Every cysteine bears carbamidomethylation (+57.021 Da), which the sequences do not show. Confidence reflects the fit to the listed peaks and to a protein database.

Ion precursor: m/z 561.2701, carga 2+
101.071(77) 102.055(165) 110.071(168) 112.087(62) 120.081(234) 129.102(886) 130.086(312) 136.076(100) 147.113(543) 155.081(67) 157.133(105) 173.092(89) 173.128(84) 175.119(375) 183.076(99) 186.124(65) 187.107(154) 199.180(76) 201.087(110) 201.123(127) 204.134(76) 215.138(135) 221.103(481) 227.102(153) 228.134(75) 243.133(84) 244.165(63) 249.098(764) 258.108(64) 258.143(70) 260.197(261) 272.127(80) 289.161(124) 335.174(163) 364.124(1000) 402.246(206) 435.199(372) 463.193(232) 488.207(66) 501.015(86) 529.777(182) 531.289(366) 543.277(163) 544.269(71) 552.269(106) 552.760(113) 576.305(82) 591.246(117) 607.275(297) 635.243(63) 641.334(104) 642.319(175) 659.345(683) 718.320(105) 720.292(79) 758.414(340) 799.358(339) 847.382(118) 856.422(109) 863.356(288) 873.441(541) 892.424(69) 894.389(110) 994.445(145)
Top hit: [Gln->pyro-Glu]-QHDVQELNR
Confidence: 99%
Other candidates: nothing close
Chemical formula: C46H72N16O17; Error: -0.4 ppm; Bonds covered: 7 of 8; Stretches of unproven order: Q1-H2
Labelled peaks:
imm Q 101.071
imm E 102.055
imm H 110.071
imm R-NH3 112.087
y1 175.119
int EL-CO 215.138
a2 221.103
int VQ 228.134
int EL 243.133
b2 249.098
int QE 258.108
y2 289.161
b3 364.124
y3 402.246
a4 435.199
b4 463.193
y4 531.289
p-H2O^2 552.269
p-NH3^2 552.760
b5 591.246
y5-H2O 641.334
y5-NH3 642.319
y5 659.345
b6 720.292
y6 758.414
y7-NH3 856.422
y7 873.441

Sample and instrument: The sample was prepared from Homo sapiens. Recorded for this sample: material: ejaculated spermatozoa. enzyme=trypsin. The peptide ions were fragmented by HCD.